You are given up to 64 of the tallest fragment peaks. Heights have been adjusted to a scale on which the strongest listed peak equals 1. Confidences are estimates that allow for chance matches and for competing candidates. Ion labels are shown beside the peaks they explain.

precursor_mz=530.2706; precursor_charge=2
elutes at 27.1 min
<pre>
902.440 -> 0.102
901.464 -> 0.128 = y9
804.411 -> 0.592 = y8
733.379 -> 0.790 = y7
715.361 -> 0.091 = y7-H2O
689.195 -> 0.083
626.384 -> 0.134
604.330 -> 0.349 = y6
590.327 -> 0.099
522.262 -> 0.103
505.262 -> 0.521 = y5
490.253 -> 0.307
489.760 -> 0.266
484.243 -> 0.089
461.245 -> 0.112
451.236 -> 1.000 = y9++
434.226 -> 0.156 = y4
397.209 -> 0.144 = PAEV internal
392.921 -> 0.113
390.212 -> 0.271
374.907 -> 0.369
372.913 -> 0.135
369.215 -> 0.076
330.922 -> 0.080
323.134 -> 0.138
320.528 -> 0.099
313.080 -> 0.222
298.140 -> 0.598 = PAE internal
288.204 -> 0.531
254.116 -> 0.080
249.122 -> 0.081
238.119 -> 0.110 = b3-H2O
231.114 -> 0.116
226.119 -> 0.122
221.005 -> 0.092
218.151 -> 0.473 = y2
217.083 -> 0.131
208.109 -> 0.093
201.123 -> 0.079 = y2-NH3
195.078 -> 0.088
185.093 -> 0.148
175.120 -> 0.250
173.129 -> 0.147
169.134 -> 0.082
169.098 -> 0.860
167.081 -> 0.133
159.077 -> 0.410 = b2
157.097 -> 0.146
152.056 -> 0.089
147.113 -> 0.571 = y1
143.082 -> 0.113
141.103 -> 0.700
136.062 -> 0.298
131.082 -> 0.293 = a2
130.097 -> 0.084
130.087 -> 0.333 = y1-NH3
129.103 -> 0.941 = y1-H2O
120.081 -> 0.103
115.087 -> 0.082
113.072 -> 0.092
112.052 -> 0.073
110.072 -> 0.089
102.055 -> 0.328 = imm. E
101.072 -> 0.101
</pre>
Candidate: ASPAEVASEAK (0.99)
Modified residues: none
Calculated monoisotopic mass: 1058.5244 Da
Precursor mass error: +2.1 ppm
Explained intensity: 51%
Organism: Drosophila melanogaster

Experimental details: Organism: Drosophila melanogaster. The proteins were cleaved with trypsin. The instrument in this experiment was Q Exactive; ions were fragmented by HCD.